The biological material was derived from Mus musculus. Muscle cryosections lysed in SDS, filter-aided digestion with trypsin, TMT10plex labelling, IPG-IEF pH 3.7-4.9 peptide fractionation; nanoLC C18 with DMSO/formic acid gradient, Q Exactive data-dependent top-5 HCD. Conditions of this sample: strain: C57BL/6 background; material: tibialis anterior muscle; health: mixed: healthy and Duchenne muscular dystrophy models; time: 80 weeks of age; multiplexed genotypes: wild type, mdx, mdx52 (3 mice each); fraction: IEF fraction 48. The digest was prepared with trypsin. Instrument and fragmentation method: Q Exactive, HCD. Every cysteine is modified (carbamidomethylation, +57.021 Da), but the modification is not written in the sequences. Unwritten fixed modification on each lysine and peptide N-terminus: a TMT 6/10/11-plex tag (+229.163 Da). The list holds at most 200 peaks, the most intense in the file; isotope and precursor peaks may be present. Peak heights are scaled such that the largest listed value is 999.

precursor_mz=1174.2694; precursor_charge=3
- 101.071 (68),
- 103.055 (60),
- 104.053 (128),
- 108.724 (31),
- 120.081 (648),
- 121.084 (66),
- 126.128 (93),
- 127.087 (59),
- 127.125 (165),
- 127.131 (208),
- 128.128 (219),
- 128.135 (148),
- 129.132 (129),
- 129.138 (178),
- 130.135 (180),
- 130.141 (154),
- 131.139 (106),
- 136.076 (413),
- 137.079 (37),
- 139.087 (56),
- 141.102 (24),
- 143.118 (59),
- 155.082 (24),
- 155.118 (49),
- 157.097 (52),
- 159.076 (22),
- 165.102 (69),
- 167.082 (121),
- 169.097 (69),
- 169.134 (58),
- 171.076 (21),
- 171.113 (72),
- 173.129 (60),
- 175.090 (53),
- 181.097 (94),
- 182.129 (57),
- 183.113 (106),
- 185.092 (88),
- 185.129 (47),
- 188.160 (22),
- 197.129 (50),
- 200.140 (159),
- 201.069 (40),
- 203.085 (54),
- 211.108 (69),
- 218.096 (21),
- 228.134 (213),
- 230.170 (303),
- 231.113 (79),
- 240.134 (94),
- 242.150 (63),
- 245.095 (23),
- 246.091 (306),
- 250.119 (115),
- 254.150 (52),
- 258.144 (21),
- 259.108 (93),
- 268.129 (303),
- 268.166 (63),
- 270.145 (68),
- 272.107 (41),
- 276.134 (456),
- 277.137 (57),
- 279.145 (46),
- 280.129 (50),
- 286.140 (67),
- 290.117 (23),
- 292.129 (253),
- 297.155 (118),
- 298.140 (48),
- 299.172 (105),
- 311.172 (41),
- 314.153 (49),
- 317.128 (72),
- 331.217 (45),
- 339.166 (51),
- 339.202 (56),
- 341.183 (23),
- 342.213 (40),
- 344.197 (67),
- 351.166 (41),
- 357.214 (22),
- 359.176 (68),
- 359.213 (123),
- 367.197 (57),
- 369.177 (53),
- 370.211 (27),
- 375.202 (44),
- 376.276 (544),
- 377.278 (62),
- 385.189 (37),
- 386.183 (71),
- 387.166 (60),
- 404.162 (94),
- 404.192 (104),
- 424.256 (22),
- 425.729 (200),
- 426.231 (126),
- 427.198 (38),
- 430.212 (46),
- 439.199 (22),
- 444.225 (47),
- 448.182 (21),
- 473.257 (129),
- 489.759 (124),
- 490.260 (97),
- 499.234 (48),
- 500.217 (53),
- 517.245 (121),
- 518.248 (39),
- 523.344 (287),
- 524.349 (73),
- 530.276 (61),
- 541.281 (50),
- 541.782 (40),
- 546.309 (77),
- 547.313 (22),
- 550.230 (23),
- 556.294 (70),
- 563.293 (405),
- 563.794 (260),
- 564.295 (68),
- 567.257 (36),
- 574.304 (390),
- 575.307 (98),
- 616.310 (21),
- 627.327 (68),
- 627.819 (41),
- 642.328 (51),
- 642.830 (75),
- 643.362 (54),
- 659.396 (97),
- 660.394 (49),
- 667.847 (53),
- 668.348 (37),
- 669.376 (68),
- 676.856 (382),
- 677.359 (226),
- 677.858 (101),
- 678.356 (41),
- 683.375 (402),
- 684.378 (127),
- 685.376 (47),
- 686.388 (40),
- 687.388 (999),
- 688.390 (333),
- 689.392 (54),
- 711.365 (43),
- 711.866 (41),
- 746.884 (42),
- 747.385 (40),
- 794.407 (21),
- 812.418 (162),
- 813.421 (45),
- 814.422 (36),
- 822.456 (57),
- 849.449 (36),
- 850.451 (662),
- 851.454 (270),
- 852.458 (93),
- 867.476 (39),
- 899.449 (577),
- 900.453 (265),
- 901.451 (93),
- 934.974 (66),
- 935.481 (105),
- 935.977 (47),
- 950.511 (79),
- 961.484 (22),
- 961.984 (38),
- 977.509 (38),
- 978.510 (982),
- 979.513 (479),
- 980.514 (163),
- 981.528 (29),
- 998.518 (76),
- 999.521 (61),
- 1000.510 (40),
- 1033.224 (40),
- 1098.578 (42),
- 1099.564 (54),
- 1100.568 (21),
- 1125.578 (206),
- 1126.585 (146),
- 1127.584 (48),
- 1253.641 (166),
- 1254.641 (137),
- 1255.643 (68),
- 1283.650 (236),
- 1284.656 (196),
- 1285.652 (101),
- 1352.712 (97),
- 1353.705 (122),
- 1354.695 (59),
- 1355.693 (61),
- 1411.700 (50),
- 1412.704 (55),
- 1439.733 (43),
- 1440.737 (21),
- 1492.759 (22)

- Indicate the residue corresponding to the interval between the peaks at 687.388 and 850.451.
  The observed gap, 163.063, agrees with the residue mass of tyrosine (Y), 163.063.

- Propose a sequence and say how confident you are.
  1. ENTLYQFQVSAMNIAGLGAPSTVSECFK | very strong

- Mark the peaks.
  y1 376.28; y2 523.34; y3 683.38; y4 812.42; y5 899.45; y6 998.52; y7 1099.56; y9 1283.65; y9++ 642.33; y11 1411.70; b1 359.21; b2 473.26; b3 574.30; b4 687.39; b5 850.45; b6 978.51; b7 1125.58; b8 1253.64; b9 1352.71; b10 1439.73; y4-H2O 794.41; y7-H2O++ 541.28; b3-H2O 556.29; b4-H2O 669.38; b6-NH3 961.48; b11-H2O 1492.76; a1 331.22; a3 546.31; a4 659.40; a5 822.46; a6 950.51; internal AP-CO 141.10; internal GL-CO 143.12; internal PS-CO 157.10; internal SA 159.08; internal PS-H2O 167.08; internal AP 169.10; internal GL 171.11; internal AM-CO 175.09; internal PS 185.09; internal IA 185.13; internal QV-CO 200.14; internal AM 203.09; internal MN-CO 218.10; internal QV 228.13; internal VSA-H2O 240.13; internal IAG 242.15; internal MN 246.09; internal VSA 258.14; internal PST-H2O 268.13; internal SAM-H2O 272.11; internal QF 276.13; internal PST 286.14; internal SAM 290.12; internal YQ 292.13; internal NIA 299.17; internal AMN 317.13; internal LGAP 339.20; internal MNI 359.18; internal FQV 375.20; internal SAMN 404.16; internal QFQ 404.19; internal AMNI 430.21; internal YQF 439.20; internal YQFQ 567.26; immonium Q 101.07; immonium M 104.05; immonium F 120.08; immonium Y 136.08; cleaved tag 230.17; tag reporter 126.13; tag reporter 127.13; tag reporter 127.13; tag reporter 128.13; tag reporter 128.14; tag reporter 129.13; tag reporter 129.14; tag reporter 130.14; tag reporter 130.14; tag reporter 131.14; immonium F isotope 121.08; immonium Y isotope 137.08; internal QF isotope 277.14; y1 isotope 377.28; y2 isotope 524.35; y7-H2O++ isotope 541.78; a3 isotope 547.31; b3 isotope 575.31; y9++ isotope 642.83; a4 isotope 660.39; y3 isotope 684.38; y3 2nd isotope 685.38; b4 isotope 688.39; b4 2nd isotope 689.39; y4 isotope 813.42; y4 2nd isotope 814.42; b5 isotope 851.45; b5 2nd isotope 852.46; y5 isotope 900.45; y5 2nd isotope 901.45; b6 isotope 979.51; b6 2nd isotope 980.51; y6 isotope 999.52; y7 isotope 1100.57; b7 isotope 1126.59; b7 2nd isotope 1127.58; b8 isotope 1254.64; b8 2nd isotope 1255.64; y9 isotope 1284.66; y9 2nd isotope 1285.65; b9 isotope 1353.71; y11 isotope 1412.70; b10 isotope 1440.74

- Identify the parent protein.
  Myomesin-1 (Myom1, Q62234), residues 985 to 1012.

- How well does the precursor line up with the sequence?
  Computed m/z 1174.2667, giving +2.3 ppm error.

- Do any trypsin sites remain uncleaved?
  There are none.

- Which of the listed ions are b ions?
  b1, b2, b3, b4, b5, b6, b7, b8, b9 and b10.